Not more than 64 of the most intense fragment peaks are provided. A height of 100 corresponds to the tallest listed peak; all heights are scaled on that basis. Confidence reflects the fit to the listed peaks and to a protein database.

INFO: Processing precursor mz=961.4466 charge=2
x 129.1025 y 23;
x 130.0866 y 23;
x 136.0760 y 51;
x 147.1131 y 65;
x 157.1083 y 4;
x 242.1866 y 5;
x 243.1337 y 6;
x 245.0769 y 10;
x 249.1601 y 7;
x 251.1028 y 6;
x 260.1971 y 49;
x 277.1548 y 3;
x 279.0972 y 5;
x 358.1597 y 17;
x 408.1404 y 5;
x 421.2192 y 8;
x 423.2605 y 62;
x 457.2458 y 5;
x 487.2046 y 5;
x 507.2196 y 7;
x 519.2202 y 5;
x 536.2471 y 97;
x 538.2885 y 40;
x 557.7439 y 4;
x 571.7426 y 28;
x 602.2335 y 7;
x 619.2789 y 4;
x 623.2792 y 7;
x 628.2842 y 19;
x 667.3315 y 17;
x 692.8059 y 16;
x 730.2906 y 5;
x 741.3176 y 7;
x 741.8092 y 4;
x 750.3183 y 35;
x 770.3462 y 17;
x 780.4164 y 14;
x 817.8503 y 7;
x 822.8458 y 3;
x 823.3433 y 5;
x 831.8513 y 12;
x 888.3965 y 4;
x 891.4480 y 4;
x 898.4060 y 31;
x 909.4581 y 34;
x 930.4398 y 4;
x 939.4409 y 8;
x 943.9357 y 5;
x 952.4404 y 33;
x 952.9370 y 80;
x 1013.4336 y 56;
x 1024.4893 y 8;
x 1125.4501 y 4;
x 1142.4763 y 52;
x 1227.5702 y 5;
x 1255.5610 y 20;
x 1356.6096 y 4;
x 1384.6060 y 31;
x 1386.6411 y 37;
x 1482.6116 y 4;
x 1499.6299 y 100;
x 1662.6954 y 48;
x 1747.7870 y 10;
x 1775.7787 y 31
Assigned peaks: y1-H2O = 129.1025 | y1-NH3 = 130.0866 | imm Y = 136.0760 | y1 = 147.1131 | y2-H2O = 242.1866 | internal EL = 243.1337 | internal DE = 245.0769 | internal YI-CO = 249.1601 | internal YD-CO = 251.1028 | y2 = 260.1971 | internal YI = 277.1548 | internal YD = 279.0972 | internal DEL = 358.1597 | internal EDY = 408.1404 | b3 = 421.2192 | y3 = 423.2605 | internal DELE = 487.2046 | b8^2+ = 507.2196 | b4-NH3 = 519.2202 | b4 = 536.2471 | y4 = 538.2885 | b9^2+ = 571.7426 | b10-H2O^2+ = 619.2789 | b5 = 623.2792 | b10^2+ = 628.2842 | y5 = 667.3315 | b11^2+ = 692.8059 | b12-H2O^2+ = 741.3176 | b12-NH3^2+ = 741.8092 | b12^2+ = 750.3183 | b6 = 770.3462 | y6 = 780.4164 | b13-H2O^2+ = 822.8458 | b13-NH3^2+ = 823.3433 | b13^2+ = 831.8513 | b14^2+ = 888.3965 | y7-H2O = 891.4480 | b7 = 898.4060 | y7 = 909.4581 | prec-H2O^2+ = 952.4404 | prec-NH3^2+ = 952.9370 | b8 = 1013.4336 | y8 = 1024.4893 | b9-NH3 = 1125.4501 | b9 = 1142.4763 | a10 = 1227.5702 | b10 = 1255.5610 | a11 = 1356.6096 | b11 = 1384.6060 | y11 = 1386.6411 | b12-NH3 = 1482.6116 | b12 = 1499.6299 | b13 = 1662.6954 | y14-H2O = 1747.7870 | b14 = 1775.7787
Best candidate: RTYDSFQDELEDYIK
Posterior probability: 99%
Formula: C85H124N20O31; Monoisotopic mass: 1920.8741 Da; Explained intensity: 96%; Bond coverage: 12 of 14; Neutral mass: 1920.879 Da; Stretches of unproven order: R1-Y3

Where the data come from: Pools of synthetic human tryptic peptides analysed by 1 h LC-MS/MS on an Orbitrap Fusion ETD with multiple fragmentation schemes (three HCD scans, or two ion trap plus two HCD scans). Fragmentation type: HCD. Sample: chemically synthesised peptides.